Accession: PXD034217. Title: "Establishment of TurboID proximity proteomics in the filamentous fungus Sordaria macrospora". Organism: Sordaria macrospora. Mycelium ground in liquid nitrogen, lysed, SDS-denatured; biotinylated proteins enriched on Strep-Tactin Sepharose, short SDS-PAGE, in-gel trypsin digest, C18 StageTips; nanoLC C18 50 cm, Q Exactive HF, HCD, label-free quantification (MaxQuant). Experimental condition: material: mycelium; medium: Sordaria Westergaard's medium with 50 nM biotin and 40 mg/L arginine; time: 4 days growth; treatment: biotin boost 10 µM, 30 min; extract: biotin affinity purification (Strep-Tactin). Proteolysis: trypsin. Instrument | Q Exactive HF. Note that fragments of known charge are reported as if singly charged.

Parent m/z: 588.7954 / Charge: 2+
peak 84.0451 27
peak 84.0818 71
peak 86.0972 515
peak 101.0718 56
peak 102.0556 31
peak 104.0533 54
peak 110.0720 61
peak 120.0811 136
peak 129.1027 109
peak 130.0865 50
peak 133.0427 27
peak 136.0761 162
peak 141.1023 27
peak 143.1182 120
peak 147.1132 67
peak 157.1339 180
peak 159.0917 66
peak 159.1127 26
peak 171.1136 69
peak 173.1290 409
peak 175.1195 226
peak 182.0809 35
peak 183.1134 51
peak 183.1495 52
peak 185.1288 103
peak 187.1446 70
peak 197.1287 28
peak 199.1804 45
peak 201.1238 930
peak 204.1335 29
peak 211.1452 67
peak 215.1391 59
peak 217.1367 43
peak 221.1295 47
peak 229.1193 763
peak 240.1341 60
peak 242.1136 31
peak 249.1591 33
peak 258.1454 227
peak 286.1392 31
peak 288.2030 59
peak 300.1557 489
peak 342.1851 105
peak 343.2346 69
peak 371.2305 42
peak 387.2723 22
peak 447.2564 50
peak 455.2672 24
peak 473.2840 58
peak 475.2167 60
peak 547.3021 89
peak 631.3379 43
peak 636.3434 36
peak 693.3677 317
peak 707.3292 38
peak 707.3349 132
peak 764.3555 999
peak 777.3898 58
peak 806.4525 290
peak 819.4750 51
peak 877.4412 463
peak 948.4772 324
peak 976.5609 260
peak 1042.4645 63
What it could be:
1. DLALGC(+57.02)C(+57.02)VLR [0.99]
Modifications: carbamidomethylation on C6 and carbamidomethylation on C7 | Formula: C48H85N15O15S2 | Explained intensity: 59% | Taxon: Sordaria macrospora | Measured neutral mass: 1175.576 Da
Peak annotations: 86.0972 = imm L/I, 133.0427 = imm C(cam), 143.1182 = int. LG-CO, 157.1339 = int. LA-CO, 171.1136 = int. LG, 175.1195 = y1, 185.1288 = int. LA, 201.1238 = a2, 229.1193 = b2, 288.2030 = y2, 300.1557 = b3, 387.2723 = y3, 547.3021 = y4, 707.3349 = y5, 764.3555 = y6, 877.4412 = y7, 948.4772 = y8